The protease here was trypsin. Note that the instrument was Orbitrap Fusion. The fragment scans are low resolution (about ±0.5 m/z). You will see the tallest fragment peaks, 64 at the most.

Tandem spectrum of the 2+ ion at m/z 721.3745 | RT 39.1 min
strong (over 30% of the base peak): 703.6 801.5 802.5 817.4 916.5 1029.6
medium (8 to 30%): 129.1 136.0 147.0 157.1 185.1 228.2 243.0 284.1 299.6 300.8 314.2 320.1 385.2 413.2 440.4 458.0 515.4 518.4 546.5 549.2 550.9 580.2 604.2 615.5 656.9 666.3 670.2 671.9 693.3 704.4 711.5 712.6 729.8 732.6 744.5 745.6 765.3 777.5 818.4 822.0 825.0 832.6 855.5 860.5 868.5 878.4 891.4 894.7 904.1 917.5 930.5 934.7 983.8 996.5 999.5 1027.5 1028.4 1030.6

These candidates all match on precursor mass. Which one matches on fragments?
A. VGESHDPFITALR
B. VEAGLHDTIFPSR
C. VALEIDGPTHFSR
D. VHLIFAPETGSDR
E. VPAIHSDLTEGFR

Option C, VALEIDGPTHFSR.

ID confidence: 0.99
Fragment assignments:
  546.5 y4
  744.5 y6
  801.5 y7
  916.5 y8
  1029.6 y9
  515.4 y9^2
  671.9 y12^2
  284.1 b3
  413.2 b4
  157.1 y1-H2O
  777.5 b8-H2O
  878.4 b9-H2O
  385.2 a4
  712.6 p-H2O^2
  802.5 y7 M+1
  917.5 y8 M+1
  1030.6 y9 M+1